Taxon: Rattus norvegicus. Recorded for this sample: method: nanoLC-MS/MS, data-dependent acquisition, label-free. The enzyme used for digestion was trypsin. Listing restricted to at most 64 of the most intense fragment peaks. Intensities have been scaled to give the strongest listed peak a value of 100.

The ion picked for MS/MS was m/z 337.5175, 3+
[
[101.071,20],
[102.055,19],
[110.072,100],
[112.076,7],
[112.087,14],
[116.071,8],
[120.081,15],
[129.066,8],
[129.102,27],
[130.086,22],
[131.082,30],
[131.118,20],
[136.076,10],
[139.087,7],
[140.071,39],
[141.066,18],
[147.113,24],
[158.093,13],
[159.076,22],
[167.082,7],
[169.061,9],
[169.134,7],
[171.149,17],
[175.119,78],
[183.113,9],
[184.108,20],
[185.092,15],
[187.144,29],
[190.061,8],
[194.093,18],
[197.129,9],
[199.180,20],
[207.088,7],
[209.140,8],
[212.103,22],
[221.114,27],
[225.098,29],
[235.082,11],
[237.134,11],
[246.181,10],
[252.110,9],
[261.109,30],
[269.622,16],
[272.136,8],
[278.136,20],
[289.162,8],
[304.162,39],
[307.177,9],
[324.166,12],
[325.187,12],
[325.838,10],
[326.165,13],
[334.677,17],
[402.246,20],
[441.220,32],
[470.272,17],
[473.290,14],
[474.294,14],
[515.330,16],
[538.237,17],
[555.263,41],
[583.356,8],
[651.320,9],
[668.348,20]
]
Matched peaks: 110.072 [imm H] | 175.119 [y1] | 555.263 [y4] | 304.162 [y2] | 441.220 [y3] | 221.114 [y3^2] | 212.103 [b2-H2O] | 101.071 [a1] | 668.348 [y5] | 278.136 [y4^2] | 102.055 [imm E] | 538.237 [y4-NH3] | 334.677 [y5^2] | 269.622 [y4-NH3^2] | 112.087 [imm R-NH3] | 158.093 [y1-NH3] | 325.187 [b3-H2O] | 252.110 [int(NH)] | 651.320 [y5-NH3]
Potential peptides:
- QTLLNHER: 0.99
Modifications: none | Bonds covered: 5 of 7 | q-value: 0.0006 | Neutral mass: 1009.531 Da